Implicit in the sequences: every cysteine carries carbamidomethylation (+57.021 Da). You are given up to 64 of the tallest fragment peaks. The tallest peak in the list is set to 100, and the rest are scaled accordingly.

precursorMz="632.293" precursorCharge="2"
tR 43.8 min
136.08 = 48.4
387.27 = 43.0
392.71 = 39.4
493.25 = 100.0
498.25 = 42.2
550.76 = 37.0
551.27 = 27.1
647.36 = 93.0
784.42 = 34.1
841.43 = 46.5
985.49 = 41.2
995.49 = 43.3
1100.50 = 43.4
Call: YDGSGHMEVLR
Estimated confidence: 99%
Mods: none; Chemical formula: C53H82N16O18S; Intensity explained: 82%; Source protein: Prolow-density lipoprotein receptor-related protein 1 (LRP1, Q07954); Residues the ladder does not order: G3-S4, M7-E8, V9-R11
Explained peaks:
* 493.25 = y9++
* 647.36 = y5
* 136.08 = Y immonium
* 841.43 = y7
* 1100.50 = y10
* 387.27 = y3
* 985.49 = y9
* 392.71 = y6++
* 550.76 = y10++
* 784.42 = y6

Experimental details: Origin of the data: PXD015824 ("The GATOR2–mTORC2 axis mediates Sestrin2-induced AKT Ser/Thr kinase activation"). The specimen is from Homo sapiens. Proteins were subjected to digestion with trypsin. The mass spectrometer used was Orbitrap Fusion, with HCD as the fragmentation method.